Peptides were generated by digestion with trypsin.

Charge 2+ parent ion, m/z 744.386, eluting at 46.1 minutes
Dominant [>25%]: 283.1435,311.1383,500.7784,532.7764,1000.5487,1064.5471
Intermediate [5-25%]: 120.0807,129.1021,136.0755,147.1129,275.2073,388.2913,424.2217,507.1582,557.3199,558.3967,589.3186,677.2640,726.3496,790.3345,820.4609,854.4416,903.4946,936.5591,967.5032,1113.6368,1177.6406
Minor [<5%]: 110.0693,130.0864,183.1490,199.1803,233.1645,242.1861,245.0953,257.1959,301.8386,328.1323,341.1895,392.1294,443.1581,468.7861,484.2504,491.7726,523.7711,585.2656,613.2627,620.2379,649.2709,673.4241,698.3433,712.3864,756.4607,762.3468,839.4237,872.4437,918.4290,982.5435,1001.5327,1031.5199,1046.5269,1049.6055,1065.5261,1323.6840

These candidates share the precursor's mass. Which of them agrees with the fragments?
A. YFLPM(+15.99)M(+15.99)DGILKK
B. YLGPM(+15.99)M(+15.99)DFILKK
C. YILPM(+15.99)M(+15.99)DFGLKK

A, peptide YFLPM(+15.99)M(+15.99)DGILKK. Count of matched b and y ions: 13 for A, 3 for B and 4 for C.

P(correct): 0.99
Peak annotations: y1 147.1129, y2 275.2073, y3 388.2913, y5 558.3967, y6 673.4241, y7 820.4609, y8^2 484.2504, y9 1064.5471, y9^2 532.7764, y10 1177.6406, y10^2 589.3186, b2 311.1383, b3 424.2217, y1-18 129.1021, y1-17 130.0864, y2-18 257.1959, y7-64 756.4607, y8-64 903.4946, y9-64 1000.5487, y9-18 1046.5269, y9-64^2 500.7784, y9-18^2 523.7711, y10-64 1113.6368, y10-64^2 557.3199, a2 283.1435, precursor-64^2 712.3864, internal LK 242.1861, internal PM(+15.99) 245.0953, internal PM(+15.99)M(+15.99) 392.1294, internal PM(+15.99)M(+15.99)D 507.1582, internal PM(+15.99)M(+15.99)DGI 677.2640, Imm-F 120.0807, Imm-Y 136.0755